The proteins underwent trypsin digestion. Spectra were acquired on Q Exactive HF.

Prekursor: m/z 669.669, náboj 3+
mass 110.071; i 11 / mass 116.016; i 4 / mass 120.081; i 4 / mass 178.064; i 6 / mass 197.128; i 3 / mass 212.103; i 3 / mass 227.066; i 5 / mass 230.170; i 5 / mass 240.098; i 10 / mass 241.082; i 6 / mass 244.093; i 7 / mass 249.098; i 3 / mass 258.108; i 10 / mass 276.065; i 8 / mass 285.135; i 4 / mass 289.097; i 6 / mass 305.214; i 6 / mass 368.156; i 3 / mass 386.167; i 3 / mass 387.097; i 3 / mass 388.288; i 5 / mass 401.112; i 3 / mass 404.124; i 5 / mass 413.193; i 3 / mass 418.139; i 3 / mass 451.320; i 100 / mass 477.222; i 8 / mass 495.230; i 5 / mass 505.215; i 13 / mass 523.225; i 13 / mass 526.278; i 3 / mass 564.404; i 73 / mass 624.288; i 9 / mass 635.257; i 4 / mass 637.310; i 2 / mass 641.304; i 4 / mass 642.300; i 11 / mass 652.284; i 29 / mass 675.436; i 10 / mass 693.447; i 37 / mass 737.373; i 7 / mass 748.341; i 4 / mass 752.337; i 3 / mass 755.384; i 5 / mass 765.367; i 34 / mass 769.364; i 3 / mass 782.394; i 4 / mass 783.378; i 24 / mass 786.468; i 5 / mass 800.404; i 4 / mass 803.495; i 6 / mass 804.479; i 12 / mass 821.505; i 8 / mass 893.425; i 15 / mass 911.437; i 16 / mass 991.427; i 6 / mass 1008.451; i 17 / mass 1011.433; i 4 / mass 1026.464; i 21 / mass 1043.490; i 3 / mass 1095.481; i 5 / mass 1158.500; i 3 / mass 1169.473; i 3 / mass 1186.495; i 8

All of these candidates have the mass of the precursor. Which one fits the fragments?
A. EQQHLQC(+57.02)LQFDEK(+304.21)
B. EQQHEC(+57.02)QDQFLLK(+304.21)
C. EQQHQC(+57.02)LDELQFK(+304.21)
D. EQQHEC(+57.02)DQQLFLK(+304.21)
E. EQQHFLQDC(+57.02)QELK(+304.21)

Final answer: E, EQQHFLQDC(+57.02)QELK(+304.21). Matching the b and y ions to the spectrum gives 4 for A, 5 for B, 4 for C, 5 for D and 11 for E.

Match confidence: 0.99
Fragment ions:
451.320  y1
564.404  y2
693.447  y3
821.505  y4
258.108  b2
386.167  b3
523.225  b4
783.378  b6
911.437  b7
1026.464  b8
1186.495  b9
675.436  y3-H2O
803.495  y4-H2O
804.479  y4-NH3
240.098  b2-H2O
241.082  b2-NH3
368.156  b3-H2O
505.215  b4-H2O
652.284  b5-H2O
765.367  b6-H2O
893.425  b7-H2O
1008.451  b8-H2O
1169.473  b9-NH3
495.230  a4
755.384  a6
1158.500  a9
244.093  QD internal
276.065  DC(+57.02) internal
285.135  HF internal
289.097  C(+57.02)Q internal
404.124  QDC(+57.02) internal
413.193  QHF internal
418.139  C(+57.02)QE internal
526.278  QHFL internal
110.071  imm(H)
120.081  imm(F)
305.214  intact tag